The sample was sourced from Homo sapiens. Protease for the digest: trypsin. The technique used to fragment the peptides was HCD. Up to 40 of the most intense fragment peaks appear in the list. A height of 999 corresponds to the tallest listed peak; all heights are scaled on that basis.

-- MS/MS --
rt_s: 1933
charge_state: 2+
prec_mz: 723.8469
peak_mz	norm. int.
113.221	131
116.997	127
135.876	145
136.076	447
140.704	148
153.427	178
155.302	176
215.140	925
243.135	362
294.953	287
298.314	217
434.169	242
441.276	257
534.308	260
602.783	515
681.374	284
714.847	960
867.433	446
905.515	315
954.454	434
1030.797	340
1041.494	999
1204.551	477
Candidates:
#1 ELYSSGEFSSGRK - 99%
Formula: C62H95N17O23 | Theoretical neutral mass: 1445.6787 Da | Intensity explained: 70% | Bonds covered: 6 of 12 | Organism: Homo sapiens | Residues the ladder does not order: E1-L2, G6-E7, S9-K13
Ions assigned: [(136.076, "Imm-Y"), (215.140, "a2"), (243.135, "b2"), (534.308, "y5"), (602.783, "y11²⁺"), (681.374, "y6"), (714.847, "p-H2O²⁺"), (867.433, "y8"), (954.454, "y9"), (1041.494, "y10"), (1204.551, "y11")]